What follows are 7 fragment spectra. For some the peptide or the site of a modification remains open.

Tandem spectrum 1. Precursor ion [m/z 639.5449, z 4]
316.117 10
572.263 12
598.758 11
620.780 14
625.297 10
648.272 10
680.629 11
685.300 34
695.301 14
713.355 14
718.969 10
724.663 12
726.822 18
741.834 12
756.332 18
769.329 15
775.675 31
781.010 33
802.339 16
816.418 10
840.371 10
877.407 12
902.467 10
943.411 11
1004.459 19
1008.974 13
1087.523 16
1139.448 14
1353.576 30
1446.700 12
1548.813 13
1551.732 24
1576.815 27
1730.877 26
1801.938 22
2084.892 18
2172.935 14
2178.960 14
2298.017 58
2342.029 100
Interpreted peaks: y6 685.300 | y7 +A 756.332 | y9 +FT 1004.459 | y18+++ 695.301 | y21+++ +GIS 781.010 | b12 1353.576 | b13++ +V 726.822 | b14 +V 1551.732 | y8-NH3 840.371
Suggested sequence: TLGISPFHEFADVVFTANDSGHR plus a calcium ion in place of two protons (+37.947 Da), site not determined
How sure: 40%
Close rivals: anything else (60%)
Measured neutral mass: 2554.150 Da

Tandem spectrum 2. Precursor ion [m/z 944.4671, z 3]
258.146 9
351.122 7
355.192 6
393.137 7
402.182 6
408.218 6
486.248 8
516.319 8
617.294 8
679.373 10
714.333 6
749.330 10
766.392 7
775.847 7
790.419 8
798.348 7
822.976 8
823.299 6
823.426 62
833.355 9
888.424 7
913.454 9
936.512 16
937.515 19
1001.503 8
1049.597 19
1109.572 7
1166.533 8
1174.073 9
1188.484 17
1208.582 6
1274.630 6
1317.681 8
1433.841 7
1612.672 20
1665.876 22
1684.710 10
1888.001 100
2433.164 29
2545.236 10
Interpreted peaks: y5 516.319 | y6 +Y 679.373 | y8 +GS 823.426 | y9 +L 936.512 | y10 +L 1049.597 | y22 2433.164 | b5 486.248 | b10 1188.484 | b14 1612.672 | y22-NH3++ 1208.582 | a3 258.146
Suggested sequence: DGILSDEIYC(+57.02)PPETAVLLGSYAVQAK and a sodium ion in place of a proton (+21.982 Da), position not fixed by the fragments
How sure: 40%
Close rivals: anything else (60%)
Measured neutral mass: 2830.379 Da

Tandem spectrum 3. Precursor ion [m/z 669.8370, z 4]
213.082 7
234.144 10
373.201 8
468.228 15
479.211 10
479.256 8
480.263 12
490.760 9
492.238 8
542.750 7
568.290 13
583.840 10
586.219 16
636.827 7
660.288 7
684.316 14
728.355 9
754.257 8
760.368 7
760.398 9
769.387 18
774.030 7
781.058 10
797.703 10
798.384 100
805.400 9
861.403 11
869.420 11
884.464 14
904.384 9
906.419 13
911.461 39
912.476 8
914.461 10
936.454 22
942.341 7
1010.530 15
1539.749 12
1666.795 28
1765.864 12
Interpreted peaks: y8++ 468.228 | y10++ +TV 568.290 | y14++ 769.387 | y15 +E 1666.795 | y16 +V 1765.864 | b4 479.256 | b7 +N(+0.98)FG 798.384 | b8 +I 911.461 | b9 +V 1010.530 | y14-H2O++ 760.368
Suggested sequence: VIHEN(+0.98)FGIVEGLMTTVHSYTATQK
How sure: 80%
Close rivals: anything else (20%)
Measured neutral mass: 2675.319 Da

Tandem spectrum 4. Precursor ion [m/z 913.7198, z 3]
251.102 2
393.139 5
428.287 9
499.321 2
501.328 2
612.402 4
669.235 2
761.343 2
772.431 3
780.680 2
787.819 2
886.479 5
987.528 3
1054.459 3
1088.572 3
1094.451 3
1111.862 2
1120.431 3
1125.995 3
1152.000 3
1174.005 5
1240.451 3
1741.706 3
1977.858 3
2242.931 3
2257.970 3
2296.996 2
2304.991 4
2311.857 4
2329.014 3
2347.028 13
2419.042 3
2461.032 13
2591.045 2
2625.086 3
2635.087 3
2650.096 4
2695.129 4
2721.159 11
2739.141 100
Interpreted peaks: -
Suggested sequence: unassigned
Measured neutral mass: 2738.138 Da

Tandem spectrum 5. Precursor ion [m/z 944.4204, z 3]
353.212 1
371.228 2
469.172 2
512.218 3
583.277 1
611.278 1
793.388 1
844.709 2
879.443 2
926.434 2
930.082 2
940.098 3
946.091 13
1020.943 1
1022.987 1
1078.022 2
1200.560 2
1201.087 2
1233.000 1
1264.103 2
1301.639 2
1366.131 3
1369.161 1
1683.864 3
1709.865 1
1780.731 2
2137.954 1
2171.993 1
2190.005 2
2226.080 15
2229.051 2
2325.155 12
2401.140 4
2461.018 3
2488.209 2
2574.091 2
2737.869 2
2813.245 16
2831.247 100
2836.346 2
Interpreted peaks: y9 879.443 | y20 2137.954 | y22 +C(+57.02)Y 2461.018 | y23 +L 2574.091 | b3 +EKL 371.228 | b6 +C(+57.02)YV 793.388 | b14 1780.731 | y12-NH3++ 583.277 | b3-H2O 353.212 | p 2831.247
Suggested sequence: EKLC(+57.02)YVALDFENEMATAASSSSLEK, carrying a calcium ion in place of two protons (+37.947 Da) at an undetermined site
How sure: 40%
Close rivals: anything else (60%)
Measured neutral mass: 2830.239 Da

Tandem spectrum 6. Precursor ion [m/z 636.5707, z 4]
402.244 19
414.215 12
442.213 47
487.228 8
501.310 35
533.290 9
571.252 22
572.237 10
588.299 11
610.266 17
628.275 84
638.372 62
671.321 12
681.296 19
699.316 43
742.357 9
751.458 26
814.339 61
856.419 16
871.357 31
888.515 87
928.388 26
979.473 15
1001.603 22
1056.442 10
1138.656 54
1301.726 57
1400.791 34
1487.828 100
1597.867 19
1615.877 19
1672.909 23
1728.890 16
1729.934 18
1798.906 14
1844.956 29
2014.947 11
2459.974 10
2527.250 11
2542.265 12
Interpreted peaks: y4 402.244 | y5 +V 501.310 | y6 +H 638.372 | y7 +L 751.458 | y8 +H 888.515 | y9 +I 1001.603 | y10 +H 1138.656 | y11 +Y 1301.726 | y12 +V 1400.791 | y13 +S 1487.828 | y14 +Q 1615.877 | y15 +G 1672.909 | y16 +G 1729.934 | y17 +D 1844.956 | b5 571.252 | b6 +G 628.275 | b7 +A 699.316 | b8 +D 814.339 | b9 +G 871.357 | b10 +G 928.388 | b11 +Q 1056.442 | y14-H2O 1597.867 | b4-H2O 442.213 | b6-H2O 610.266 | b7-H2O 681.296 | a7 671.321 | int. YHI 414.215 | int. SVYH 487.228
Suggested sequence: M(+15.99)VVNE(-18.01)GADGGQSVYHIHLHVLGGR
How sure: 70%
Close rivals: anything else (30%)
Measured neutral mass: 2542.254 Da

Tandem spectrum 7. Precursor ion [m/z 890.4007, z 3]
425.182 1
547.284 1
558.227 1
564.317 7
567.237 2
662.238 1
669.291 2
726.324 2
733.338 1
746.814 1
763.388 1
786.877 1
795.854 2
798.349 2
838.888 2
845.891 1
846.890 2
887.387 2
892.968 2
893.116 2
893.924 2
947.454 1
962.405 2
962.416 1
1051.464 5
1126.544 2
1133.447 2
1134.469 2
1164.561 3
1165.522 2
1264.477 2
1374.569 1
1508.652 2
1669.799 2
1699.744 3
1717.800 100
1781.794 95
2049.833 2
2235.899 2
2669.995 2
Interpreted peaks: y8 1051.464 | y9 +I 1164.561 | b6 669.291 | b7 +E 798.349 | b10 +YGD 1133.447 | b10++ 567.237 | b11 +M 1264.477 | y14-H2O++ 845.891 | b10-H2O++ 558.227 | b12-H2O 1374.569
Suggested sequence: M(+15.99)VHN(+0.98)GIEYGDMQLIC(+57.02)EAYHLMK
How sure: 80%
Close rivals: anything else (20%)
Measured neutral mass: 2668.180 Da

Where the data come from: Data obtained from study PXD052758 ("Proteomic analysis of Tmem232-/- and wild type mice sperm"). Biological source: Mus musculus. For digestion, trypsin was used. Instrument for these spectra: timsTOF Pro. Note that fragments of known charge are reported as if singly charged.